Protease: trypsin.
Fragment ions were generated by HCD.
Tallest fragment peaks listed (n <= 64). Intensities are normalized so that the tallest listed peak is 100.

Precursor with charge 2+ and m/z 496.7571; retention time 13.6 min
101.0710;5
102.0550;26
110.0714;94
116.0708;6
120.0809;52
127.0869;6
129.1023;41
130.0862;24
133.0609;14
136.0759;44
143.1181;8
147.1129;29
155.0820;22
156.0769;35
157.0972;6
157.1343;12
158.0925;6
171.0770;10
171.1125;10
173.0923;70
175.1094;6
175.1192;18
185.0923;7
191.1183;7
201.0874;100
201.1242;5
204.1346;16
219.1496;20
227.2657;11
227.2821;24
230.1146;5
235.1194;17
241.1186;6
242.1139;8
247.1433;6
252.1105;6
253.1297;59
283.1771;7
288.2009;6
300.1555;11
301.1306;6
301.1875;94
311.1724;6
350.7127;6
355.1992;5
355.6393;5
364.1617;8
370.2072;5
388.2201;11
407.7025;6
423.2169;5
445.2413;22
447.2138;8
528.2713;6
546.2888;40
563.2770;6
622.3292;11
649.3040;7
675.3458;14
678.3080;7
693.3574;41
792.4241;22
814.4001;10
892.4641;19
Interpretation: AEVFTGSPGK, 0.99
Modifications: none
Monoisotopic mass: 991.4975 Da
Error: +2.2 ppm
Share of listed intensity explained: 57%
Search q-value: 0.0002
Cleavage: one end was not made by the enzyme
Order not shown by the fragments: A1-E2
Fragment ions:
201.0874 b2
301.1875 y3
173.0923 a2
120.0809 immonium F
693.3574 y7
129.1023 y1-H2O
546.2888 y6
147.1129 y1
102.0550 immonium E
130.0862 y1-NH3
155.0820 internal PG
445.2413 y5
792.4241 y8
219.1496 internal VF-CO
204.1346 y2
675.3458 y7-H2O
300.1555 b3
388.2201 y4
242.1139 internal GSP
283.1771 y3-H2O
185.0923 internal SP
127.0869 internal PG-CO
247.1433 internal VF
157.0972 internal SP-CO
370.2072 y4-H2O